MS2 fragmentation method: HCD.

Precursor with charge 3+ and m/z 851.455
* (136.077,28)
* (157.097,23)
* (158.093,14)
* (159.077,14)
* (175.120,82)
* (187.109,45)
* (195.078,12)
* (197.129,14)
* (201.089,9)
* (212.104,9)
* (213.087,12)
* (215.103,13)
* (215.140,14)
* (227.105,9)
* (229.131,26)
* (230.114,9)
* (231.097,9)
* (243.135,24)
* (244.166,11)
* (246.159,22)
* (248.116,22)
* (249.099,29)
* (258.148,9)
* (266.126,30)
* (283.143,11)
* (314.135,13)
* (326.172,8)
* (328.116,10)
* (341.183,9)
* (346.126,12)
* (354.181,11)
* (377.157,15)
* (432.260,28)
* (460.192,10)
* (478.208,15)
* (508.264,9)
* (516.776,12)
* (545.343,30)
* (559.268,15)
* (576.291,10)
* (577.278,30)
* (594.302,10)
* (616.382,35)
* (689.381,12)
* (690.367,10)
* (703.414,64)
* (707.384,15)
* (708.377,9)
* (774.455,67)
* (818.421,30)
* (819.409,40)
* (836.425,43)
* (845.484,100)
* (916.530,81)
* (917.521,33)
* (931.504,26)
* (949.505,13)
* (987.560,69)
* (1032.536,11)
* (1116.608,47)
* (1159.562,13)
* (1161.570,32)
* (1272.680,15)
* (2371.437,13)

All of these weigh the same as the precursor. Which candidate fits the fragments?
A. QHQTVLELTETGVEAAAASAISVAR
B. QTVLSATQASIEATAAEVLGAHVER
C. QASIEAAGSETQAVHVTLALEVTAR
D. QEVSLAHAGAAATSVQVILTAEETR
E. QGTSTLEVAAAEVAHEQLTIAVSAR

Best fit: A

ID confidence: firm
Fragment ions:
y9	845.484
y1	175.120
y10	916.530
y11	987.560
y8	774.455
y7	703.414
y12	1116.608
internal-SV	187.109
b7	836.425
b7-NH3	819.409
y6	616.382
b10-H2O	1161.570
y5	545.343
b7-H2O	818.421
b5-NH3	577.278
b2	266.126
b2-NH3	249.099
y4	432.260
y2-NH3	229.131
b8-H2O	931.504
internal-LE	243.135
internal-GV	157.097
b4^2	248.116
y2	246.159
y14	1272.680
b4-NH3	478.208
b6	707.384
b3-NH3	377.157
internal-TG	159.077
internal-LT-H2O	197.129
y1-NH3	158.093
internal-LT	215.140
b8	949.505
internal-TE-H2O	213.087
b6-H2O	689.381
b9-H2O^2	516.776
b9-H2O	1032.536
b5	594.302
b6-NH3	690.367
b5-H2O	576.291
internal-TE	231.097
internal-QT	230.114
internal-EA	201.089
internal-TGV	258.148
internal-QT-H2O	212.104